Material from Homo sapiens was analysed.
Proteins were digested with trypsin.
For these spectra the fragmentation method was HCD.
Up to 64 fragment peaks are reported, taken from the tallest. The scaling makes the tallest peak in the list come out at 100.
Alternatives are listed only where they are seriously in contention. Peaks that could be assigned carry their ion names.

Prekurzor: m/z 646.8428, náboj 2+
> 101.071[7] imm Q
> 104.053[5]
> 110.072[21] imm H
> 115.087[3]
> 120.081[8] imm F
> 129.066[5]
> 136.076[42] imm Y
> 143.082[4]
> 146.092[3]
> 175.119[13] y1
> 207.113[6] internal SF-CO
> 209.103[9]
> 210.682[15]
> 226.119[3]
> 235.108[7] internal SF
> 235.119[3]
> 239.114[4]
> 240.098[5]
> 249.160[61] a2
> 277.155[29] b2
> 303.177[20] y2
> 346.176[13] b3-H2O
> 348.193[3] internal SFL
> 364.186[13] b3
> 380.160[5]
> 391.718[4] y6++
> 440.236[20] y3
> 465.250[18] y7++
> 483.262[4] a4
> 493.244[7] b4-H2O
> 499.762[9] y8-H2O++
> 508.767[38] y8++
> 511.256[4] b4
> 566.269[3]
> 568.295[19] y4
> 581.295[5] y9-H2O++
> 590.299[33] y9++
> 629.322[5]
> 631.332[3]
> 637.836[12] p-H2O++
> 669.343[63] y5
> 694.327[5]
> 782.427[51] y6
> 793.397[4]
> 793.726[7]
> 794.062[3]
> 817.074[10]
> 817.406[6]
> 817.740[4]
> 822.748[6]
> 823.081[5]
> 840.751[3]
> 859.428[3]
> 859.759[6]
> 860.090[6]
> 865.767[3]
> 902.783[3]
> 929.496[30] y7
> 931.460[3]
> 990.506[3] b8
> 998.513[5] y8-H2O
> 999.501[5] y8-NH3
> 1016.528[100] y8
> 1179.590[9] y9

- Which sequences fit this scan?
  #1 LYSFLTQHQR [secure]

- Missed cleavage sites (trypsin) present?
  No missed sites.

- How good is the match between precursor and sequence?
  Error in ppm: +2.9 (calculated m/z 646.8409).